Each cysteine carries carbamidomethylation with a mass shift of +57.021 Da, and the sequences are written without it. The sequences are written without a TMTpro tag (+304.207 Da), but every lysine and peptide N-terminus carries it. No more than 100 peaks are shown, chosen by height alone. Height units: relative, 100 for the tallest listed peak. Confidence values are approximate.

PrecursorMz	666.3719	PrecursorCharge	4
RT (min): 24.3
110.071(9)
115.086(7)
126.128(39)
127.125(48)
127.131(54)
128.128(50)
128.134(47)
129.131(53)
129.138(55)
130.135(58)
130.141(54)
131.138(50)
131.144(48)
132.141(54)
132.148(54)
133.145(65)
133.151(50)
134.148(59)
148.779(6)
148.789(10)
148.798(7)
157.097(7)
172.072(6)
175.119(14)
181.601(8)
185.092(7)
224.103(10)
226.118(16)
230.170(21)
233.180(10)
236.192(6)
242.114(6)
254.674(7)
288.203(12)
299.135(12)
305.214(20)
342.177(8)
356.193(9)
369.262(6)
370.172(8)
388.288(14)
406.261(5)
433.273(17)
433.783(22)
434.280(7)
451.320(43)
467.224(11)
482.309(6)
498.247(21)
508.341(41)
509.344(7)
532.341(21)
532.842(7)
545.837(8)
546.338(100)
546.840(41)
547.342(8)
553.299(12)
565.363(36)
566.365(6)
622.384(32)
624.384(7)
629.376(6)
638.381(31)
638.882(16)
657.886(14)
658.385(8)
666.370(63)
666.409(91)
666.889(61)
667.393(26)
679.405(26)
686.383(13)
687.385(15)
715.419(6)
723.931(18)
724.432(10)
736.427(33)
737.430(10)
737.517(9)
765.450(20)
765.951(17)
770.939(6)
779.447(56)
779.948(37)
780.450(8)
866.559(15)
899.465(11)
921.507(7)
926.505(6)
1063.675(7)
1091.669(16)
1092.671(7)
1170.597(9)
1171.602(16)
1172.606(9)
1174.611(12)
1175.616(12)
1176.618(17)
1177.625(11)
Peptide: KEPQPSGPQPSGGAGGGGGK (99%)
Precursor error: -2.7 ppm
Intensity explained: 74%
Backbone bonds with an ion: 14 of 19
Protein match: Mitochondrial inner membrane m-AAA protease component AFG3L2 (Afg3l2, Q8JZQ2)
Organism: Mus musculus
Measured neutral mass: 2661.458 Da
Fragment annotation: 546.338 b4^2+, 133.145 reporter ion, 666.370 precursor^4+, 134.148 reporter ion, 130.135 reporter ion, 779.447 b9^2+, 129.138 reporter ion, 132.141 reporter ion, 127.131 reporter ion, 130.141 reporter ion, 132.148 reporter ion, 129.131 reporter ion, 133.151 reporter ion, 128.128 reporter ion, 131.138 reporter ion, 131.144 reporter ion, 127.125 reporter ion, 128.134 reporter ion, 451.320 y1, 508.341 y2, 546.840 b4^2+ 13C, 126.128 reporter ion, 779.948 b9^2+ 13C, 565.363 y3, 736.427 y6, 622.384 y4, 638.381 b6^2+, 679.405 y5, 433.783 b2^2+, 305.214 tag ion, 1091.669 b4, 638.882 b6^2+ 13C, 226.118 internal PQ, 866.559 b2, 657.886 b7-H2O^2+, 299.135 internal PSGG, 553.299 y11^2+, 467.224 internal PQPSG, 224.103 internal PSG-H2O, 737.430 y6 13C, 737.517 b1, 370.172 internal QPSG, 658.385 b7-H2O^2+ 13C, 547.342 b4^2+ 13C2, 780.450 b9^2+ 13C2, 185.092 internal PS, 254.674 y2^2+, 1092.671 b4 13C, 157.097 internal PS-CO, 921.507 y9, 434.280 b2^2+ 13C, 509.344 y2 13C, 1063.675 a4, 715.419 b8^2+, 482.309 b3^2+, 242.114 internal PSG, 770.939 b9-NH3^2+, 369.262 b1^2+, 629.376 b6-H2O^2+, 566.365 y3 13C, 172.072 internal GGG

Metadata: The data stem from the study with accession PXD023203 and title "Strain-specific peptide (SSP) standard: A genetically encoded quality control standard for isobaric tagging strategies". The sample comes from Mus musculus. The sample: material: liver; mixed channels: liver from 8 mouse strains (129S1/SvImJ, A/J, C57BL/6J, CAST/EiJ, NOD/ShiLtJ, NZO/HlLtJ, PWK/PhJ, WSB/EiJ). Digested with trypsin. Acquired on Orbitrap Eclipse with HCD.